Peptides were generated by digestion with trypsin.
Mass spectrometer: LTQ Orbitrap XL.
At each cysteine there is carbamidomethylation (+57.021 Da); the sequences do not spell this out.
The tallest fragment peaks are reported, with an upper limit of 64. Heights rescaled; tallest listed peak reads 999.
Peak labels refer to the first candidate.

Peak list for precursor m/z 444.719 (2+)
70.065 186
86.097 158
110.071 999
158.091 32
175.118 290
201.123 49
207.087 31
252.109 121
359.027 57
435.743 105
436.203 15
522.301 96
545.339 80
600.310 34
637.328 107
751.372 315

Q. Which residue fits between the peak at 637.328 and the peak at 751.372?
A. Subtraction gives 114.044, which matches the residue mass of asparagine (N) (114.043).

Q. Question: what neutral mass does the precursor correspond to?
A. The neutral mass is 887.423 Da, from (m/z − 1.00728) × 2.

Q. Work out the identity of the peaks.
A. [(175.12, "y1"), (522.30, "y4"), (637.33, "y5"), (751.37, "y6"), (252.11, "b2"), (158.09, "y1-NH3"), (436.20, "prec-NH3²⁺"), (201.12, "internal VT"), (110.07, "immonium H")]

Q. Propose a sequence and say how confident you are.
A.
- HNDFVTR (99%)